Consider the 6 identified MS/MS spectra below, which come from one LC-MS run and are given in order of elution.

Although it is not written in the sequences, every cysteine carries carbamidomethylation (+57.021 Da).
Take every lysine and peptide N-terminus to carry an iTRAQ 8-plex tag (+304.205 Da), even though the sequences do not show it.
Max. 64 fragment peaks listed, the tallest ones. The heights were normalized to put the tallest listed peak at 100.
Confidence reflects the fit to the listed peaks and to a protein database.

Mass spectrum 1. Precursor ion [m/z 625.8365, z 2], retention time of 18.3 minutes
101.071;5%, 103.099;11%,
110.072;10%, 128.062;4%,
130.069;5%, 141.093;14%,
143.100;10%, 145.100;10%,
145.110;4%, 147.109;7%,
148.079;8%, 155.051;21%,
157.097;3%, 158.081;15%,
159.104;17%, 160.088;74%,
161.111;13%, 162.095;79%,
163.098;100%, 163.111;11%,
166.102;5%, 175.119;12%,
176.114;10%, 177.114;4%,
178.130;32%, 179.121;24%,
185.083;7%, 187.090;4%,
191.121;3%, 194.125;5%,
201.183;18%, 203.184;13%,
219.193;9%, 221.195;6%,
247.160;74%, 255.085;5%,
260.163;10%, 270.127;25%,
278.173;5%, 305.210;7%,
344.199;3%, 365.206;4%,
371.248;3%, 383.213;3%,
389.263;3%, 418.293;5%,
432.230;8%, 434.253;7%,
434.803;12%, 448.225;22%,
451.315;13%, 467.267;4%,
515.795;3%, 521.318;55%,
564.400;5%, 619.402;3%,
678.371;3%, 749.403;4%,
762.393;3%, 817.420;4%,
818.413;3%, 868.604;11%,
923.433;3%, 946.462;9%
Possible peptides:
1. EAQELNSR - 90%
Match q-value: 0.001; Neutral mass: 1249.658 Da; Stretches of unproven order: A2-E4, L5-S7
Ion assignments:
101.071;5% = immonium Q, 103.099;11% = ?,
110.072;10% = ?, 128.062;4% = ?,
130.069;5% = ?, 141.093;14% = ?,
143.100;10% = ?, 145.100;10% = ?,
145.110;4% = ?, 147.109;7% = ?,
148.079;8% = ?, 155.051;21% = ?,
157.097;3% = ?, 158.081;15% = ?,
159.104;17% = ?, 160.088;74% = ?,
161.111;13% = ?, 162.095;79% = ?,
163.098;100% = ?, 163.111;11% = ?,
166.102;5% = ?, 175.119;12% = y_1,
176.114;10% = ?, 177.114;4% = ?,
178.130;32% = ?, 179.121;24% = ?,
185.083;7% = ?, 187.090;4% = ?,
191.121;3% = ?, 194.125;5% = ?,
201.183;18% = ?, 203.184;13% = ?,
219.193;9% = ?, 221.195;6% = ?,
247.160;74% = ?, 255.085;5% = ?,
260.163;10% = ?, 270.127;25% = ?,
278.173;5% = ?, 305.210;7% = ?,
344.199;3% = ?, 365.206;4% = ?,
371.248;3% = ?, 383.213;3% = ?,
389.263;3% = ?, 418.293;5% = ?,
432.230;8% = ?, 434.253;7% = b_1,
434.803;12% = ?, 448.225;22% = ?,
451.315;13% = ?, 467.267;4% = ?,
515.795;3% = ?, 521.318;55% = ?,
564.400;5% = ?, 619.402;3% = ?,
678.371;3% = ?, 749.403;4% = ?,
762.393;3% = b_4, 817.420;4% = y_7,
818.413;3% = ?, 868.604;11% = ?,
923.433;3% = ?, 946.462;9% = ?

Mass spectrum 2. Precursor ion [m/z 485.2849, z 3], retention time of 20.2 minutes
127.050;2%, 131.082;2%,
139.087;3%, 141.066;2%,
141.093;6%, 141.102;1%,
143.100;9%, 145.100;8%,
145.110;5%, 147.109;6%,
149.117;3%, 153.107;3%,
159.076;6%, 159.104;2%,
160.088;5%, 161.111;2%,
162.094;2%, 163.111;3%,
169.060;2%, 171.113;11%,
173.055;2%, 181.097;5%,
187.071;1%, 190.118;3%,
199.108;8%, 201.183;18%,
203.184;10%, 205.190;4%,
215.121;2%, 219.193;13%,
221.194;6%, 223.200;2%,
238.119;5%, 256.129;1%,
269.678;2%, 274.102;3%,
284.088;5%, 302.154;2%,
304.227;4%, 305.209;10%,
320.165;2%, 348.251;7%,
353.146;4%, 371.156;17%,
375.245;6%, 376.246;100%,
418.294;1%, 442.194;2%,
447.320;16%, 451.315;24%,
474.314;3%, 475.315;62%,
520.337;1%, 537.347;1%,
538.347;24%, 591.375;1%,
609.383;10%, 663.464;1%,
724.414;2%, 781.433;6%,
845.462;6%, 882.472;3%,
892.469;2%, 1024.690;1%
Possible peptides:
1. AVPTGDASK - 99%
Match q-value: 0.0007; Neutral mass: 1452.833 Da; Stretches of unproven order: none
Ion assignments:
127.050;2% = ?, 131.082;2% = int(TG-28),
139.087;3% = ?, 141.066;2% = int(TG-18),
141.093;6% = ?, 141.102;1% = ?,
143.100;9% = ?, 145.100;8% = ?,
145.110;5% = ?, 147.109;6% = ?,
149.117;3% = ?, 153.107;3% = ?,
159.076;6% = int(TG), 159.104;2% = ?,
160.088;5% = ?, 161.111;2% = ?,
162.094;2% = ?, 163.111;3% = ?,
169.060;2% = ?, 171.113;11% = int(PT-28),
173.055;2% = int(GD), 181.097;5% = int(PT-18),
187.071;1% = int(DA), 190.118;3% = ?,
199.108;8% = int(PT), 201.183;18% = ?,
203.184;10% = ?, 205.190;4% = ?,
215.121;2% = ?, 219.193;13% = ?,
221.194;6% = ?, 223.200;2% = ?,
238.119;5% = int(PTG-18), 256.129;1% = int(PTG),
269.678;2% = y_2(2+), 274.102;3% = int(TGD),
284.088;5% = ?, 302.154;2% = ?,
304.227;4% = ?, 305.209;10% = cleaved tag,
320.165;2% = ?, 348.251;7% = a_1,
353.146;4% = ?, 371.156;17% = int(PTGD),
375.245;6% = ?, 376.246;100% = b_1,
418.294;1% = ?, 442.194;2% = int(PTGDA),
447.320;16% = a_2, 451.315;24% = y_1,
474.314;3% = ?, 475.315;62% = b_2,
520.337;1% = y_2-18, 537.347;1% = ?,
538.347;24% = y_2, 591.375;1% = y_3-18,
609.383;10% = y_3, 663.464;1% = ?,
724.414;2% = y_4, 781.433;6% = y_5,
845.462;6% = b_6, 882.472;3% = y_6,
892.469;2% = ?, 1024.690;1% = ?

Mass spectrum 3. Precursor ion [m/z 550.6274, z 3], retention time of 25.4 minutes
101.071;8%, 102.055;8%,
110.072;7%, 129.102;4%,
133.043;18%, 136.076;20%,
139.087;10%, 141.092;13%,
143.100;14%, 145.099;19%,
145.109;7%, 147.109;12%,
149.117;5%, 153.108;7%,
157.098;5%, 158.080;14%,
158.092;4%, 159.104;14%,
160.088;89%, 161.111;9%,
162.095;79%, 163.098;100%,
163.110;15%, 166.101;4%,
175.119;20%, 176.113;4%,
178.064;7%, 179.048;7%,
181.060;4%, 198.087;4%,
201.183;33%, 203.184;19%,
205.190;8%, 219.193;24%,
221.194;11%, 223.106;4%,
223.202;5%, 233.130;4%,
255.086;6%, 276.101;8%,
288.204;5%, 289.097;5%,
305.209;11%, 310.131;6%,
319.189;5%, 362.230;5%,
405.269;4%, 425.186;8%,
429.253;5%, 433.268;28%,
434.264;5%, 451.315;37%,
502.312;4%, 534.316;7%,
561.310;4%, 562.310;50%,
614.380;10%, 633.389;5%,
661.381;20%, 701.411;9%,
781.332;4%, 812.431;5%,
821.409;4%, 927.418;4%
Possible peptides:
1. QEVCQSYK - 99%
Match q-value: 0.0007; Neutral mass: 1648.860 Da; Stretches of unproven order: none
Ion assignments:
101.071;8% = immonium Q, 102.055;8% = immonium E,
110.072;7% = ?, 129.102;4% = ?,
133.043;18% = immonium C(cam), 136.076;20% = immonium Y,
139.087;10% = ?, 141.092;13% = ?,
143.100;14% = ?, 145.099;19% = ?,
145.109;7% = ?, 147.109;12% = ?,
149.117;5% = ?, 153.108;7% = ?,
157.098;5% = ?, 158.080;14% = ?,
158.092;4% = ?, 159.104;14% = ?,
160.088;89% = ?, 161.111;9% = ?,
162.095;79% = ?, 163.098;100% = ?,
163.110;15% = ?, 166.101;4% = ?,
175.119;20% = ?, 176.113;4% = ?,
178.064;7% = ?, 179.048;7% = ?,
181.060;4% = ?, 198.087;4% = ?,
201.183;33% = ?, 203.184;19% = ?,
205.190;8% = ?, 219.193;24% = ?,
221.194;11% = ?, 223.106;4% = ?,
223.202;5% = ?, 233.130;4% = ?,
255.086;6% = ?, 276.101;8% = ?,
288.204;5% = ?, 289.097;5% = ?,
305.209;11% = cleaved tag, 310.131;6% = ?,
319.189;5% = ?, 362.230;5% = ?,
405.269;4% = a_1, 425.186;8% = ?,
429.253;5% = ?, 433.268;28% = b_1,
434.264;5% = ?, 451.315;37% = y_1,
502.312;4% = ?, 534.316;7% = a_2,
561.310;4% = ?, 562.310;50% = b_2,
614.380;10% = y_2, 633.389;5% = a_3,
661.381;20% = b_3, 701.411;9% = y_3,
781.332;4% = ?, 812.431;5% = ?,
821.409;4% = b_4, 927.418;4% = ?

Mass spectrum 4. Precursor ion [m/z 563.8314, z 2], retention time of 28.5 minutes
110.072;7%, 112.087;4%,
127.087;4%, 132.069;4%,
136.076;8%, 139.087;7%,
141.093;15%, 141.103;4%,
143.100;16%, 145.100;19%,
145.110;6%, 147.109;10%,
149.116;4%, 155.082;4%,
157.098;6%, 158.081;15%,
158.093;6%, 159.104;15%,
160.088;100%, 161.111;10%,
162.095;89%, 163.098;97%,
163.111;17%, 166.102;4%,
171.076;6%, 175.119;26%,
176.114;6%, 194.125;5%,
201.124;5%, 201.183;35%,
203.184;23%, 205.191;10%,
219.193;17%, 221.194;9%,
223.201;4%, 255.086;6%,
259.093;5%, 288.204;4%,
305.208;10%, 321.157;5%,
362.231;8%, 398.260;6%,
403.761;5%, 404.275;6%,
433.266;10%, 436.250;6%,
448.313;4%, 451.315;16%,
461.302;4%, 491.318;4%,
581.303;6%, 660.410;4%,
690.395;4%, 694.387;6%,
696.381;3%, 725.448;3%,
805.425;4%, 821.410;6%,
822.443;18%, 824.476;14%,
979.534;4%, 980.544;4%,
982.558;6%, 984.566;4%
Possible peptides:
1. QIGSVYR - 90%
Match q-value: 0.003; Neutral mass: 1125.648 Da; Stretches of unproven order: G3-S4, V5-Y6
Ion assignments:
110.072;7% = ?, 112.087;4% = immonium R-17,
127.087;4% = ?, 132.069;4% = ?,
136.076;8% = immonium Y, 139.087;7% = ?,
141.093;15% = ?, 141.103;4% = ?,
143.100;16% = ?, 145.100;19% = ?,
145.110;6% = ?, 147.109;10% = ?,
149.116;4% = ?, 155.082;4% = ?,
157.098;6% = ?, 158.081;15% = ?,
158.093;6% = y_1-17, 159.104;15% = ?,
160.088;100% = ?, 161.111;10% = ?,
162.095;89% = ?, 163.098;97% = ?,
163.111;17% = ?, 166.102;4% = ?,
171.076;6% = ?, 175.119;26% = y_1,
176.114;6% = ?, 194.125;5% = ?,
201.124;5% = ?, 201.183;35% = ?,
203.184;23% = ?, 205.191;10% = ?,
219.193;17% = ?, 221.194;9% = ?,
223.201;4% = ?, 255.086;6% = ?,
259.093;5% = ?, 288.204;4% = ?,
305.208;10% = ?, 321.157;5% = y_2-17,
362.231;8% = ?, 398.260;6% = ?,
403.761;5% = ?, 404.275;6% = ?,
433.266;10% = b_1, 436.250;6% = ?,
448.313;4% = ?, 451.315;16% = ?,
461.302;4% = ?, 491.318;4% = ?,
581.303;6% = y_5, 660.410;4% = ?,
690.395;4% = b_4, 694.387;6% = y_6,
696.381;3% = ?, 725.448;3% = ?,
805.425;4% = ?, 821.410;6% = ?,
822.443;18% = ?, 824.476;14% = ?,
979.534;4% = ?, 980.544;4% = ?,
982.558;6% = ?, 984.566;4% = ?

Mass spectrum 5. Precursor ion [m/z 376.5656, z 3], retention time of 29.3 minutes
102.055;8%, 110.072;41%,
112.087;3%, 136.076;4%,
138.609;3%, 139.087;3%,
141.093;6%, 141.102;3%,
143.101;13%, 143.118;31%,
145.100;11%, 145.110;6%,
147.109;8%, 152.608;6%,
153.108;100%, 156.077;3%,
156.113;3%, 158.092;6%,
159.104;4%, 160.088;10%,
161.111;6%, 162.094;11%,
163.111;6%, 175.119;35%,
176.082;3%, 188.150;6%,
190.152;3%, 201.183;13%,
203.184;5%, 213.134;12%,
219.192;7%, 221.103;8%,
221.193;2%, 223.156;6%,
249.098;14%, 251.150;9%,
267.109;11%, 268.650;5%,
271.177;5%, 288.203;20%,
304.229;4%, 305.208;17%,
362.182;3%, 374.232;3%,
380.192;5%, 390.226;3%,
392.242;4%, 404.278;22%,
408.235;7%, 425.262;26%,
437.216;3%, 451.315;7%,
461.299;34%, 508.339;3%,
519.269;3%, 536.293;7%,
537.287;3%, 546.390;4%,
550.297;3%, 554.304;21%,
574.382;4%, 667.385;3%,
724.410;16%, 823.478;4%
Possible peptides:
1. VGLEHLR - 99%
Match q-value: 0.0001; Neutral mass: 1126.675 Da; Stretches of unproven order: none
Ion assignments:
102.055;8% = immonium E, 110.072;41% = immonium H,
112.087;3% = immonium R-17, 136.076;4% = ?,
138.609;3% = ?, 139.087;3% = ?,
141.093;6% = ?, 141.102;3% = ?,
143.101;13% = ?, 143.118;31% = ?,
145.100;11% = ?, 145.110;6% = ?,
147.109;8% = ?, 152.608;6% = ?,
153.108;100% = ?, 156.077;3% = ?,
156.113;3% = ?, 158.092;6% = y_1-17,
159.104;4% = ?, 160.088;10% = ?,
161.111;6% = ?, 162.094;11% = ?,
163.111;6% = ?, 175.119;35% = y_1,
176.082;3% = ?, 188.150;6% = ?,
190.152;3% = ?, 201.183;13% = ?,
203.184;5% = ?, 213.134;12% = y_3(2+),
219.192;7% = ?, 221.103;8% = ?,
221.193;2% = ?, 223.156;6% = int(HL-28),
249.098;14% = int(EH-18), 251.150;9% = int(HL),
267.109;11% = int(EH), 268.650;5% = y_4-18(2+),
271.177;5% = y_2-17, 288.203;20% = y_2,
304.229;4% = ?, 305.208;17% = ?,
362.182;3% = int(LEH-18), 374.232;3% = ?,
380.192;5% = int(LEH), 390.226;3% = ?,
392.242;4% = ?, 404.278;22% = b_1,
408.235;7% = y_3-17, 425.262;26% = y_3,
437.216;3% = int(GLEH), 451.315;7% = ?,
461.299;34% = b_2, 508.339;3% = ?,
519.269;3% = ?, 536.293;7% = y_4-18,
537.287;3% = ?, 546.390;4% = a_3,
550.297;3% = ?, 554.304;21% = y_4,
574.382;4% = b_3, 667.385;3% = y_5,
724.410;16% = y_6, 823.478;4% = ?

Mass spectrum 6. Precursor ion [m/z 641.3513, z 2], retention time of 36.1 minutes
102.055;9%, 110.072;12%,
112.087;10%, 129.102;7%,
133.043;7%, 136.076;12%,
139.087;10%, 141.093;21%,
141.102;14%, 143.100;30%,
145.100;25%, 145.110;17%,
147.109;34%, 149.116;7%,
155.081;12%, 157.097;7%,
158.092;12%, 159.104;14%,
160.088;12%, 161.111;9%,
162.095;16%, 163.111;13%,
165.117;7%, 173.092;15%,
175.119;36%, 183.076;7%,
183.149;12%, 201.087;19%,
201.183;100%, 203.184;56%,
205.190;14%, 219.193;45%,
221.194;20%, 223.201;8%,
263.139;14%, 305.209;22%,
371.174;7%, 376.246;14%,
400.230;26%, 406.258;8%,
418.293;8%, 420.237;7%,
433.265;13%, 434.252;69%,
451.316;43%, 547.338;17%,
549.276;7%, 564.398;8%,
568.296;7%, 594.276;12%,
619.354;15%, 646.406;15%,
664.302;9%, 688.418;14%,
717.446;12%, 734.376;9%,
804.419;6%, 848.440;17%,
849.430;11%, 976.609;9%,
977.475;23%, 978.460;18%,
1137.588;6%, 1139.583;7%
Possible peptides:
1. ECPIVGFR - 95%
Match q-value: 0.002; Neutral mass: 1280.688 Da; Stretches of unproven order: P3-I4, V5-F7
Ion assignments:
102.055;9% = immonium E, 110.072;12% = ?,
112.087;10% = immonium R-17, 129.102;7% = ?,
133.043;7% = immonium C(cam), 136.076;12% = ?,
139.087;10% = ?, 141.093;21% = ?,
141.102;14% = ?, 143.100;30% = ?,
145.100;25% = ?, 145.110;17% = ?,
147.109;34% = ?, 149.116;7% = ?,
155.081;12% = ?, 157.097;7% = ?,
158.092;12% = y_1-17, 159.104;14% = ?,
160.088;12% = ?, 161.111;9% = ?,
162.095;16% = ?, 163.111;13% = ?,
165.117;7% = ?, 173.092;15% = ?,
175.119;36% = y_1, 183.076;7% = ?,
183.149;12% = ?, 201.087;19% = ?,
201.183;100% = ?, 203.184;56% = ?,
205.190;14% = ?, 219.193;45% = ?,
221.194;20% = ?, 223.201;8% = ?,
263.139;14% = ?, 305.209;22% = cleaved tag,
371.174;7% = ?, 376.246;14% = ?,
400.230;26% = ?, 406.258;8% = a_1,
418.293;8% = ?, 420.237;7% = ?,
433.265;13% = ?, 434.252;69% = b_1,
451.316;43% = ?, 547.338;17% = ?,
549.276;7% = ?, 564.398;8% = ?,
568.296;7% = ?, 594.276;12% = b_2,
619.354;15% = ?, 646.406;15% = ?,
664.302;9% = ?, 688.418;14% = y_6,
717.446;12% = ?, 734.376;9% = ?,
804.419;6% = b_4, 848.440;17% = y_7,
849.430;11% = ?, 976.609;9% = ?,
977.475;23% = ?, 978.460;18% = ?,
1137.588;6% = ?, 1139.583;7% = ?

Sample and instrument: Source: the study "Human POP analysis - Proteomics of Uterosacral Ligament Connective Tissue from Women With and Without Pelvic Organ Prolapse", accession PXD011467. The sample was obtained from Homo sapiens. Sample conditions: material: uterosacral ligament connective tissue. Protease: trypsin. Instrument: Q Exactive.